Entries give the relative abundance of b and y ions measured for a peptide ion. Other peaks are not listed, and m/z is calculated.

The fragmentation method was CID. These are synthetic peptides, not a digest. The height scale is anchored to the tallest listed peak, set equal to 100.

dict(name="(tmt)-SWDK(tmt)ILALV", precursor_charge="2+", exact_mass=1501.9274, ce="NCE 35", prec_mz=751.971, mass_to_charge=[488.2868, 503.2816, 544.8289, 601.3709, 618.3085, 636.8895, 693.4315, 885.6335, 975.5664, 1000.6604, 1088.6505, 1186.7397, 1201.7345, 1272.7716], intensity=[7.0, 1.0, 21.0, 58.0, 25.0, 100.0, 60.0, 18.0, 1.0, 2.0, 2.0, 2.0, 1.0, 1.0], annotation=["b4 2+", "b2", "b5 2+", "b6 2+", "b3", "b7 2+", "b8 2+", "y6", "b4", "y7", "b5", "y8", "b6", "b7"])

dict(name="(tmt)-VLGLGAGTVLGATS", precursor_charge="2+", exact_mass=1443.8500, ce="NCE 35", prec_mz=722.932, mass_to_charge=[329.2386, 335.1561, 442.3227, 448.2402, 499.3441, 547.3086, 612.4282, 648.3563, 669.4497, 705.3777, 740.4868, 797.5082, 833.4363, 898.5559, 997.6243, 1003.5419, 1110.7084, 1116.6259, 1167.7299, 1238.7670], intensity=[13.6, 4.5, 18.2, 31.8, 50.0, 13.6, 31.8, 22.7, 27.3, 100.0, 22.7, 4.5, 22.7, 22.7, 72.8, 13.6, 63.7, 13.6, 13.6, 22.7], annotation=["b1", "y4", "b2", "y5", "b3", "y6", "b4", "y7", "b5", "y8", "b6", "b7", "y10", "b8", "b9", "y12", "b10", "y13", "b11", "b12"])

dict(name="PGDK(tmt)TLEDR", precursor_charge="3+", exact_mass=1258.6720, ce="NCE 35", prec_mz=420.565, mass_to_charge=[155.0815, 175.1190, 270.1085, 290.1459, 314.1868, 364.7107, 485.7740, 495.7927, 532.2725, 543.2875, 553.3062, 581.8169, 627.3663, 633.3203], intensity=[4.0, 15.0, 13.0, 22.0, 45.0, 13.0, 14.0, 20.0, 23.0, 30.0, 45.0, 100.0, 2.0, 21.0], annotation=["b2", "y1", "b3", "y2", "b4 2+", "b5 2+", "b7 2+", "y6 2+", "y4", "b8 2+", "y7 2+", "y8 2+", "b4", "y5"])

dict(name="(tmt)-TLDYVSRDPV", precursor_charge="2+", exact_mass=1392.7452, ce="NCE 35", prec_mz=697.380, mass_to_charge=[215.1390, 287.1532, 331.2179, 444.3019, 532.8005, 559.3289, 573.2991, 590.3140, 638.8404, 672.3675, 722.3922, 821.4606, 835.4308, 908.4927, 950.4578, 1063.5419, 1064.5938], intensity=[1.0, 3.0, 2.0, 3.0, 10.0, 36.0, 3.0, 100.0, 14.0, 4.0, 4.0, 5.0, 32.0, 1.0, 5.0, 3.0, 4.0], annotation=["y2", "y5 2+", "b1", "b2", "b7 2+", "b3", "y5", "b8 2+", "b9 2+", "y6", "b4", "b5", "y7", "b6", "y8", "y9", "b7"])

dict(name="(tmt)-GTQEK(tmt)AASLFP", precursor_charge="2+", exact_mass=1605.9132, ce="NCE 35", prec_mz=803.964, mass_to_charge=[501.8029, 537.3214, 572.8400, 616.3560, 645.3405, 672.8980, 746.4322, 962.5872], intensity=[1.0, 2.0, 5.0, 19.0, 2.0, 34.0, 100.0, 1.0], annotation=["b5 2+", "b6 2+", "b7 2+", "b8 2+", "b4", "b9 2+", "b10 2+", "y7"])

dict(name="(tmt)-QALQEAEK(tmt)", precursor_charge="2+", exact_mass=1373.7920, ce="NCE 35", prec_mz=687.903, mass_to_charge=[358.2288, 376.2757, 417.2319, 429.2659, 473.7740, 505.3183, 509.2925, 542.3500, 576.3555, 670.4086, 705.3980, 799.4511, 833.4566, 870.4882, 946.5406, 999.5308, 1017.5778], intensity=[64.0, 91.0, 1.0, 57.0, 4.0, 27.0, 1.0, 59.0, 79.0, 90.0, 42.0, 68.0, 55.0, 28.0, 55.0, 53.0, 100.0], annotation=["b1", "y1", "y5 2+", "b2", "y6 2+", "y2", "y7 2+", "b3", "y3", "b4", "y4", "b5", "y5", "b6", "y6", "b7", "y7"])

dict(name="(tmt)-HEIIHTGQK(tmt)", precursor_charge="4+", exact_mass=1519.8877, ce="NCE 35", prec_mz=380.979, mass_to_charge=[184.1182, 188.6415, 248.6395, 252.6708, 267.1590, 281.1815, 287.1711, 305.1815, 320.8537, 331.7054, 339.8608, 342.5483, 361.7236, 367.2291, 376.2757, 382.5470, 400.2348, 430.2530, 456.7769, 480.7769, 496.2717, 504.3343, 509.2876, 513.3189, 561.3558, 573.3169, 577.8402, 609.3558, 662.4034, 722.4398], intensity=[21.0, 1.0, 28.0, 14.0, 1.0, 6.0, 10.0, 21.0, 19.0, 20.0, 29.0, 6.0, 10.0, 100.0, 52.0, 2.0, 14.0, 55.0, 27.0, 5.0, 21.0, 55.0, 20.0, 28.0, 15.0, 4.0, 18.0, 5.0, 5.0, 19.0], annotation=["b1 2+", "y1 2+", "b2 2+", "y2 2+", "y5 3+", "y3 2+", "b5 3+", "b3 2+", "b6 3+", "y4 2+", "b7 3+", "y7 3+", "b4 2+", "b1", "y1", "b8 3+", "y5 2+", "b5 2+", "y6 2+", "b6 2+", "b2", "y2", "b7 2+", "y7 2+", "y3", "b8 2+", "y8 2+", "b3", "y4", "b4"])

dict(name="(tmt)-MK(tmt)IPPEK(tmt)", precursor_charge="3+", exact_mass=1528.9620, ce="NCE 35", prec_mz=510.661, mass_to_charge=[301.6892, 350.2156, 359.7379, 361.2107, 376.2757, 416.2800, 464.8063, 577.8540, 585.3865, 602.3711, 699.4238, 718.4686, 812.5079, 831.5527], intensity=[11.0, 31.0, 48.0, 5.0, 13.0, 100.0, 7.0, 8.0, 8.0, 25.0, 85.0, 6.0, 3.0, 15.0], annotation=["y3 2+", "y4 2+", "b2 2+", "b1", "y1", "b3 2+", "b4 2+", "b6 2+", "y6 2+", "y3", "y4", "b2", "y5", "b3"])

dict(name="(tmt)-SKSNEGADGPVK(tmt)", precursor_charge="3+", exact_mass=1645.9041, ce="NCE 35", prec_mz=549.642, mass_to_charge=[286.7021, 315.2128, 372.7263, 376.2757, 388.2110, 408.2448, 416.7217, 436.7556, 445.2972, 452.2403, 475.3441, 501.2769, 509.7538, 532.3292, 538.2645, 558.2983, 572.3969, 586.7909, 601.8144, 629.4184, 636.3251, 646.3721, 665.8618, 744.4453, 775.4147, 815.4824, 832.4362, 872.5039, 903.4733, 1001.5465, 1018.5002, 1075.5217], intensity=[43.0, 14.0, 8.0, 44.0, 11.0, 10.0, 6.0, 10.0, 9.0, 21.0, 11.0, 25.0, 56.0, 34.0, 100.0, 1.0, 57.0, 4.0, 5.0, 46.0, 20.0, 7.0, 2.0, 26.0, 11.0, 3.0, 2.0, 3.0, 6.0, 1.0, 6.0, 14.0], annotation=["y3 2+", "y4 2+", "y5 2+", "y1", "b5 2+", "y6 2+", "b6 2+", "y7 2+", "b2", "b7 2+", "y2", "y8 2+", "b8 2+", "b3", "b9 2+", "y9 2+", "y3", "b10 2+", "y10 2+", "y4", "b11 2+", "b4", "y11 2+", "y5", "b5", "y6", "b6", "y7", "b7", "y8", "b8", "b9"])

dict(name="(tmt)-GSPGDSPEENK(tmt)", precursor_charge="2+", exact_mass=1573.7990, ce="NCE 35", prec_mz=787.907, mass_to_charge=[287.1917, 374.2237, 376.2757, 490.3187, 528.2979, 601.2985, 619.3613, 643.3249, 644.8146, 730.3569, 748.4039, 827.4097, 845.4566, 932.4886, 956.4523, 1047.5156, 1085.4949, 1104.5371, 1199.5377, 1201.5898, 1288.6218], intensity=[3.0, 12.0, 5.0, 10.0, 2.0, 8.0, 12.0, 100.0, 2.0, 9.0, 4.0, 1.0, 15.0, 92.0, 6.0, 3.0, 8.0, 2.0, 3.0, 18.0, 2.0], annotation=["b1", "b2", "y1", "y2", "b4", "y9 2+", "y3", "b5", "y10 2+", "b6", "y4", "b7", "y5", "y6", "b8", "y7", "b9", "y8", "b10", "y9", "y10"])